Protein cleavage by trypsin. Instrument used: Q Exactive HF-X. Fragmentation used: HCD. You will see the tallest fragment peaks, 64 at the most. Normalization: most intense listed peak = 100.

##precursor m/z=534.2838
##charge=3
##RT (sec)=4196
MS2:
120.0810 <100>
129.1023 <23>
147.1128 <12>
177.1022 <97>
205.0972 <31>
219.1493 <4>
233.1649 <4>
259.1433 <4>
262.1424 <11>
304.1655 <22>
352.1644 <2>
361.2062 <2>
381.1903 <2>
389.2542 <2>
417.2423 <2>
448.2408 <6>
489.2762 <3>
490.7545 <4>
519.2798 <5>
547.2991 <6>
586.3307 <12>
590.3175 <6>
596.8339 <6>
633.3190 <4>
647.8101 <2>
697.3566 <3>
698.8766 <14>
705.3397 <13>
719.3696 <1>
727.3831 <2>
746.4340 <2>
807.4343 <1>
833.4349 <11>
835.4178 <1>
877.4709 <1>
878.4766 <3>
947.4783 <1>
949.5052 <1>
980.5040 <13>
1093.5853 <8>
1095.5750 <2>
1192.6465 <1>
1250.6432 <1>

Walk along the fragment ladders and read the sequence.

Precursor m/z 534.2838, charge 3+, neutral mass 1599.830 Da.

y-ion series, C-terminus onward, starting at 19.018 (water plus a proton):
y1 147.1128: +128.0950 = K
y2 262.1424: +115.0296 = D
y3 361.2062: +99.0638 = V
y4 448.2408: +87.0346 = S
y5 519.2798: +71.0390 = A
y6 590.3175: +71.0377 = A
y7 705.3397: +115.0222 = D
y8 833.4349: +128.0952 = K
y9 980.5040: +147.0691 = F
y10 1093.5853: +113.0813 = L/I
y11 1192.6465: +99.0612 = V
Last y ion to whole peptide (MH+): 408.19 = a gap (residues unknown)

These steps get as far as [408.19]VLFKDAASVDK, leaving the gaps open. L stands for leucine or isoleucine, which have the same mass.

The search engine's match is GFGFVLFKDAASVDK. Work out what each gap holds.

408.19 Da is GFGF, whose residues add up to 408.180.
Calculated mass 1599.830 Da; observed 1599.830 Da.

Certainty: 99%
Fragment annotation: 147.1128 (y1), 262.1424 (y2), 361.2062 (y3), 448.2408 (y4), 519.2798 (y5), 590.3175 (y6), 705.3397 (y7), 833.4349 (y8), 980.5040 (y9), 490.7545 (y9++), 1093.5853 (y10), 547.2991 (y10++), 1192.6465 (y11), 596.8339 (y11++), 698.8766 (y13++), 205.0972 (b2), 129.1023 (y1-H2O), 177.1022 (a2), 304.1655 (GFV internal), 352.1644 (FGF internal), 389.2542 (LFK internal), 120.0810 (F immonium)